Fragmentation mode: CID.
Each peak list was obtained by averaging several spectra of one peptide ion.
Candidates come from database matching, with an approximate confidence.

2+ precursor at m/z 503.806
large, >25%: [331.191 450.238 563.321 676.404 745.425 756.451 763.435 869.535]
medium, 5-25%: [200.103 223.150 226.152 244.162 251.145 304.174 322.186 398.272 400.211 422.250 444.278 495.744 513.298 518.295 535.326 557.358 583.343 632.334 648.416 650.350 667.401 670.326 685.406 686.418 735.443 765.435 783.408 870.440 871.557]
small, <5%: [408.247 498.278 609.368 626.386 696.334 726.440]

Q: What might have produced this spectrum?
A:
1. HLAQLLSPK [99%]

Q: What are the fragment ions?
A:
internal-AQ	200.103
a(2)	223.150
y(2)-H2O	226.152
y(2)	244.162
b(2)	251.145
b(3)-H2O	304.174
b(3)	322.186
y(3)	331.191
a(4)	422.250
y(4)	444.278
b(4)	450.238
a(5)	535.326
y(5)	557.358
b(5)	563.321
a(6)	648.416
y(6)-H2O	667.401
b(6)	676.404
y(6)	685.406
a(7)	735.443
b(7)-H2O	745.425
y(7)	756.451
b(7)	763.435
y(8)	869.535

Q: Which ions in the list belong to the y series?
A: y2, y3, y4, y5, y6, y7 and y8.

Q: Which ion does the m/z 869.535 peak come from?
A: m/z 869.535 represents y(8), namely the last 8 residues (LAQLLSPK), charge 1+.